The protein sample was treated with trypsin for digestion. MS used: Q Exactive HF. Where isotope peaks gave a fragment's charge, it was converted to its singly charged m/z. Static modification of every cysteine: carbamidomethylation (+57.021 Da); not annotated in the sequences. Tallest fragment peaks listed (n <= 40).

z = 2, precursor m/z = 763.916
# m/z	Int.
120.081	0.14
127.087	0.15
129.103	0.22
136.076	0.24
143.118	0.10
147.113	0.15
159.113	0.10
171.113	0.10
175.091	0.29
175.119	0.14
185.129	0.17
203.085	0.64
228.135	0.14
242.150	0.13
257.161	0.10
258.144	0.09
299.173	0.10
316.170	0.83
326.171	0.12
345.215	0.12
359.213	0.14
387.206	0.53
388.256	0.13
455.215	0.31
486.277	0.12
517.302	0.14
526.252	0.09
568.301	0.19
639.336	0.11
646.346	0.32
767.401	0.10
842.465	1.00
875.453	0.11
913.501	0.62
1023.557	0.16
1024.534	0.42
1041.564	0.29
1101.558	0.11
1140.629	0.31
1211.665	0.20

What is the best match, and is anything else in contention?
AMLAVQAPVEEIQK
Match confidence: secure

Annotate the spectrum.
129.103 (y_1-H2O) | 143.118 (int. AV-CO) | 147.113 (y_1) | 171.113 (int. AV) | 175.091 (a_2) | 185.129 (int. LA) | 203.085 (b_2) | 228.135 (int. VQ) | 242.150 (int. IQ) | 257.161 (y_2-H2O) | 258.144 (y_2-NH3) | 299.173 (int. AVQ) | 316.170 (b_3) | 326.171 (int. PVE) | 359.213 (a_4) | 387.206 (b_4) | 388.256 (y_3) | 455.215 (int. PVEE) | 486.277 (b_5) | 517.302 (y_4) | 568.301 (int. PVEEI) | 646.346 (y_5) | 842.465 (y_7) | 913.501 (y_8) | 1023.557 (y_9-H2O) | 1024.534 (y_9-NH3) | 1041.564 (y_9) | 1140.629 (y_10) | 1211.665 (y_11)

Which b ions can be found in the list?
b2, b3, b4 and b5.